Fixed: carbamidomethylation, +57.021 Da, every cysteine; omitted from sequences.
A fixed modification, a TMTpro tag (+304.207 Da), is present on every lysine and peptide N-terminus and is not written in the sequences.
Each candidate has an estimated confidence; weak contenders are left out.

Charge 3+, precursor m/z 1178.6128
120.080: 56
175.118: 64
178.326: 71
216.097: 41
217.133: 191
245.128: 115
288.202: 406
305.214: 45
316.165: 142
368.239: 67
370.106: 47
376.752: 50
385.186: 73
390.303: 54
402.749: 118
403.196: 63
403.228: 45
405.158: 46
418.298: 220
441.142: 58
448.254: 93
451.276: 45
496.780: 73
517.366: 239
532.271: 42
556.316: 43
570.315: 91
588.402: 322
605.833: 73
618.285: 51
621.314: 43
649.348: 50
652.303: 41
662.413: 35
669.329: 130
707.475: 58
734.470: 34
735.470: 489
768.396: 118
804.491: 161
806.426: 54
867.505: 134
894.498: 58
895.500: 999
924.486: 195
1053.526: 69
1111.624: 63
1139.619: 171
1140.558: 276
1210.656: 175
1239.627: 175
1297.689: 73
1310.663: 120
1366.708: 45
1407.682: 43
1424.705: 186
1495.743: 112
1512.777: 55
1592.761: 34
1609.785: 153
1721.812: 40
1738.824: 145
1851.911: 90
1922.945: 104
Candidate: LVAFCPFASSQVALENANAVSEGVVHEDLR
Confidence: highly likely, 90%
Runners-up: n/a
Modified residues: only the fixed ones
Bonds covered: 26 of 29
Protein match: Nucleolar protein 56 (NOP56, O00567)
Fragment ions:
120.080: 56 F immonium
175.118: 64 y1
178.326: 71 unassigned
216.097: 41 SQ internal
217.133: 191 PF-CO internal
245.128: 115 PF internal
288.202: 406 y2
305.214: 45 cleaved tag
316.165: 142 PFA internal
368.239: 67 unassigned
370.106: 47 unassigned
376.752: 50 unassigned
385.186: 73 unassigned
390.303: 54 a1
402.749: 118 unassigned
403.196: 63 PFAS internal
403.228: 45 y3
405.158: 46 FCP internal
418.298: 220 b1
441.142: 58 unassigned
448.254: 93 unassigned
451.276: 45 unassigned
496.780: 73 unassigned
517.366: 239 b2
532.271: 42 y4
556.316: 43 unassigned
570.315: 91 unassigned
588.402: 322 b3
605.833: 73 unassigned
618.285: 51 PFASSQ internal
621.314: 43 unassigned
649.348: 50 unassigned
652.303: 41 y5-NH3
662.413: 35 unassigned
669.329: 130 y5
707.475: 58 a4
734.470: 34 unassigned
735.470: 489 b4
768.396: 118 y6
804.491: 161 unassigned
806.426: 54 unassigned
867.505: 134 a5
894.498: 58 unassigned
895.500: 999 b5
924.486: 195 y8
1053.526: 69 y9
1111.624: 63 a7
1139.619: 171 b7
1140.558: 276 y10
1210.656: 175 b8
1239.627: 175 y11
1297.689: 73 b9
1310.663: 120 y12
1366.708: 45 b10-H2O
1407.682: 43 y13-NH3
1424.705: 186 y13
1495.743: 112 y14
1512.777: 55 b11
1592.761: 34 y15-NH3
1609.785: 153 y15
1721.812: 40 y16-NH3
1738.824: 145 y16
1851.911: 90 y17
1922.945: 104 y18

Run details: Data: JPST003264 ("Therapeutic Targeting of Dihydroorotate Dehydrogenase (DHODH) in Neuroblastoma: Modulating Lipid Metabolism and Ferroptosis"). The material is from Homo sapiens. The sample: strain: SK-N-BE(2)C; material: cells; medium: DMEM with 10% fetal bovine serum; mixed conditions: Regorafenib vs DMSO vehicle, DHODH shRNA knockdown vs LacZ control; fraction: fraction 7. Protease for the digest: trypsin. Setup: Orbitrap Fusion Lumos, HCD.